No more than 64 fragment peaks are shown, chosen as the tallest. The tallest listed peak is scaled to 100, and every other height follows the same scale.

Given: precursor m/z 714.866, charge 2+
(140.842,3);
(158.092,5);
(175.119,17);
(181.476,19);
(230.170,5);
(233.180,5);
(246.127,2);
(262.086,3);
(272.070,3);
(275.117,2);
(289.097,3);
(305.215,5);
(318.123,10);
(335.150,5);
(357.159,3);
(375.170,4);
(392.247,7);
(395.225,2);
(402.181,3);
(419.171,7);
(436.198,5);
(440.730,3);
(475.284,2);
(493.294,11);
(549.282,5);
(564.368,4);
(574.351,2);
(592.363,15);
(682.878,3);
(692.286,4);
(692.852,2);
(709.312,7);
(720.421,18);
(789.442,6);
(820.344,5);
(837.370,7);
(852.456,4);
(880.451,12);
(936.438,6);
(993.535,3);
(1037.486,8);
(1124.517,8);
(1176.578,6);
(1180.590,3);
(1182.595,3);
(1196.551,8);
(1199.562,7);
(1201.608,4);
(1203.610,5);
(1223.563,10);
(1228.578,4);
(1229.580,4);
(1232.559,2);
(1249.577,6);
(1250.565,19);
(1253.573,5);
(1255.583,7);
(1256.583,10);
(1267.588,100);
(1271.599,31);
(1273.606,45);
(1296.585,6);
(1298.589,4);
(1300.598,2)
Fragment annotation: 158.09 y1-NH3, 175.12 y1, 305.22 cleaved tag, 318.12 y2-NH3, 335.15 y2, 357.16 C[Carbamidomethyl]LT-H2O internal, 375.17 C[Carbamidomethyl]LT internal, 392.25 b1, 402.18 QC[Carbamidomethyl]L internal, 419.17 y3-NH3, 436.20 y3, 475.28 b2-H2O, 493.29 b2, 549.28 y4, 564.37 a3, 574.35 b3-H2O, 592.36 b3, 692.29 y5-NH3, 709.31 y5, 720.42 b4, 820.34 y6-NH3, 837.37 y6, 852.46 a5, 880.45 b5, 936.44 y7, 993.54 b6, 1037.49 y8
Candidate sequences: {"[TMTpro]-STVQC[Carbamidomethyl]LTC[Carbamidomethyl]R": "99%"}
Molecular formula: C51[13C]7H102N16[15N]2O19S2; Calculated monoisotopic mass: 1427.7186 Da; Share of listed intensity explained: 34%; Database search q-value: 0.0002; Protein match: Ubiquitin carboxyl-terminal hydrolase 8 (Usp8, Q80U87); Species: Mus musculus; Stretches of unproven order: none

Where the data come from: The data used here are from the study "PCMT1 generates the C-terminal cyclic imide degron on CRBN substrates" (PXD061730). Species listed for the study: Homo sapiens and Mus musculus. Recorded for this sample: run type: fraction series; material: hippocampus; tmt channels: wild type and Crbn knockout mice (4 each); fraction: 10. Peptides were produced with trypsin as the protease. Mass spectrometer Orbitrap Eclipse, fragmentation HCD.